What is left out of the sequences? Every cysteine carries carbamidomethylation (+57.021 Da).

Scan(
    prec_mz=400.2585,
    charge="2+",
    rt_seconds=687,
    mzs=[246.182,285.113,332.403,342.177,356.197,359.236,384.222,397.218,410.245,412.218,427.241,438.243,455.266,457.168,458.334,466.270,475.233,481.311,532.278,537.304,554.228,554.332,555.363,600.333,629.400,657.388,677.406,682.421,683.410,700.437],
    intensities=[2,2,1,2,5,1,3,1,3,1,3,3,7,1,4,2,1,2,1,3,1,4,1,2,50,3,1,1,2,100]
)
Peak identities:
246.182	y2+
458.334	y4+
629.400	y6+
700.437	y7+
342.177	b4+
455.266	b5+
554.332	b6+
683.410	y7-NH3+
537.304	b6-NH3+
356.197	int AGNL
Interpretation: VAGNLVVK (0.99)
Mods: none
Error: +7.6 ppm
Intensity explained: 84%
Bonds covered: 5 of 7
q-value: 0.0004
Residues the ladder does not order: G3-N4, V7-K8

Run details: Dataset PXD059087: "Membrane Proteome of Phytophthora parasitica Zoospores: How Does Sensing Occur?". The sample was prepared from Phytophthora nicotianae. Recorded for this sample: material: zoospore flagella membrane fraction; time: zoospore stage; medium: V8 liquid medium, then 2% water agar for 7 days, zoospores released in water; extract: membrane-enriched (Mem-PER), SDS-PAGE gel band in-gel tryptic digest. Proteins were cut into peptides with trypsin. What were the spectra measured on? timsTOF Pro.